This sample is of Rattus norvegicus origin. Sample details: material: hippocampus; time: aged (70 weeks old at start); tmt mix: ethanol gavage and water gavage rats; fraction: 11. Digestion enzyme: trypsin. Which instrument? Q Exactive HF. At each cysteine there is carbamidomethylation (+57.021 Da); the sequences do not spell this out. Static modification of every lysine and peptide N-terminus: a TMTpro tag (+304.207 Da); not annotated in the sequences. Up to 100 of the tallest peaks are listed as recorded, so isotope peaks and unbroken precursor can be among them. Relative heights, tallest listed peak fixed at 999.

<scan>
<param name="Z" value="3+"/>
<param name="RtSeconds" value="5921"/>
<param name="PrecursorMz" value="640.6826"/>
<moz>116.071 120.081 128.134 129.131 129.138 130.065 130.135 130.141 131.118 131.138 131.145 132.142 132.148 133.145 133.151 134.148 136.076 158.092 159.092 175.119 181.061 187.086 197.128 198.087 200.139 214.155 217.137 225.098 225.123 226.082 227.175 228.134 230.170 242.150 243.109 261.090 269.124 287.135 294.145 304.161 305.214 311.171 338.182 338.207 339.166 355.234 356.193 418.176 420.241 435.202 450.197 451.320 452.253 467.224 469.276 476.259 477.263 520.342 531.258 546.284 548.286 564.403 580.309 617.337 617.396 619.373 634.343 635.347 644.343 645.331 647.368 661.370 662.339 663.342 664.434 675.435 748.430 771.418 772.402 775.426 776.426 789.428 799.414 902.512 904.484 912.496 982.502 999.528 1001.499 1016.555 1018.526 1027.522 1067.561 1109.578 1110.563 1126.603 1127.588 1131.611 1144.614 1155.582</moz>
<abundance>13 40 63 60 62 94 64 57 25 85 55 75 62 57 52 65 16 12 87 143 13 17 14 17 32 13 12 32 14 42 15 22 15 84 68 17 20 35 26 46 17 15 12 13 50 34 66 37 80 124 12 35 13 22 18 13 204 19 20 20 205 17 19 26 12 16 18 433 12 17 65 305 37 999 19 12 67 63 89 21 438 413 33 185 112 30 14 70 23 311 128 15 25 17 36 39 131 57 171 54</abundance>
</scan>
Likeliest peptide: DGWIQNLQLLMER
Match probability: 99%
Not ruled out: none close
Mods: only the fixed ones; Molecular formula: C79[13C]7H139N21[15N]2O24S; Theoretical neutral mass: 1919.0260 Da; Matched intensity: 85%; Cleavages seen: 12 of 12; Protein's organism: Rattus norvegicus; Precursor neutral mass: 1919.026 Da; Stretches of unproven order: none
Peak assignments:
175.119  y1
304.161  y2
435.202  y3
548.286  y4
661.370  y5
789.428  y6
902.512  y7
1016.555  y8
1144.614  y9
420.241  b1
477.263  b2
663.342  b3
776.426  b4
904.484  b5
1018.526  b6
1131.611  b7
158.092  y1-NH3
287.135  y2-NH3
418.176  y3-NH3
531.258  y4-NH3
644.343  y5-NH3
771.418  y6-H2O
772.402  y6-NH3
999.528  y8-NH3
1126.603  y9-H2O
1127.588  y9-NH3
645.331  b3-H2O
1001.499  b6-NH3
635.347  a3
748.430  a4
200.139  internal NL-CO
214.155  internal IQ-CO
227.175  internal LL
228.134  internal NL
242.150  internal IQ
243.109  internal QN
261.090  internal ME
355.234  internal LQL
356.193  internal IQN
469.276  internal IQNL
159.092  imm(W)
305.214  cleaved tag
128.134  reporter ion
129.131  reporter ion
129.138  reporter ion
130.135  reporter ion
130.141  reporter ion
131.138  reporter ion
131.145  reporter ion
132.142  reporter ion
132.148  reporter ion
133.145  reporter ion
133.151  reporter ion
134.148  reporter ion